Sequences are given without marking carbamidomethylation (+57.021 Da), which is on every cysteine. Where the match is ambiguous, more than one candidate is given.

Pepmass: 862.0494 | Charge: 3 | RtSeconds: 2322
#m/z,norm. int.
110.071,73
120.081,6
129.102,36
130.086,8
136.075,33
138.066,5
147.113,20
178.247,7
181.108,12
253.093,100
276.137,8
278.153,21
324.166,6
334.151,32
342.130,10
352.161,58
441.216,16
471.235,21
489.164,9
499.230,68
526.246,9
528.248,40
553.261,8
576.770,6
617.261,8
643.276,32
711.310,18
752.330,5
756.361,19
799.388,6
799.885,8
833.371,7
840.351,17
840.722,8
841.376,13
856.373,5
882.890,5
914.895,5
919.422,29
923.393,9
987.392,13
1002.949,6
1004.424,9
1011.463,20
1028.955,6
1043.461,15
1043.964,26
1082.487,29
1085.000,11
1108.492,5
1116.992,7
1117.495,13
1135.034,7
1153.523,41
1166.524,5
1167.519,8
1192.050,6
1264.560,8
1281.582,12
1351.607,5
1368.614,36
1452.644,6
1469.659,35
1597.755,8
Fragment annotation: 147.113 = y1+ +K, 278.153 = y2+ +M, 441.216 = y3+ +Y, 528.248 = y4+ +S, 643.276 = y5+ +D, 756.361 = y6+ +I, 919.422 = y7+ +Y, 1082.487 = y8+ +Y, 1153.523 = y9+ +A, 1281.582 = y10+ +Q, 1368.614 = y11+ +S, 1469.659 = y12+ +T, 1597.755 = y13+ +K, 799.388 = y13++, 1043.461 = y17++, 1116.992 = y18++ +F, 1166.524 = y19++ +V, 253.093 = b2+ +HD, 352.161 = b3+ +V, 499.230 = b4+ +F, 711.310 = b6+ +PD, 840.351 = b7+ +E, 987.392 = b8+ +M[+15.9949], 833.371 = b14++, 914.895 = b15++ +Y, 1028.955 = b17++ +ID, 129.102 = y1-H2O+, 130.086 = y1-NH3+, 1264.560 = y10-NH3+, 1452.644 = y12-NH3+, 1011.463 = y17-CH4SO++, 1085.000 = y18-CH4SO++, 334.151 = b3-H2O+, 923.393 = b8-CH4SO+, 324.166 = a3+, 471.235 = a4+, 840.722 = precursor-CH4SO+++, 856.373 = precursor-NH3+++, 276.137 = int. M[+15.9949]K, 342.130 = int. PDE, 489.164 = int. PDEM[+15.9949], 617.261 = int. PDEM[+15.9949]K, 110.071 = H immonium, 120.081 = F immonium, 136.075 = Y immonium, 799.885 = y13++ iso1, 1043.964 = y17++ iso1, 1117.495 = y18++ iso1
Best match: HDVFPDEM[+15.9949]KTSQAYYIDSYMK
Assignment confidence: 0.99
Lower-ranked matches: none found
Chemical formula: C115H166N26O38S2
Explained intensity: 90%
Bond coverage: 18 of 20
Precursor neutral mass: 2583.126 Da
Order taken from the database: H1-D2, P5-D6

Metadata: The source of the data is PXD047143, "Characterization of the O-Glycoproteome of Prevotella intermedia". Sampled organism(s): Prevotella intermedia ATCC 25611 = DSM 20706. Sample details: strain: ATCC 25611. The digest was prepared with trypsin. Acquisition instrument: Orbitrap Fusion Lumos.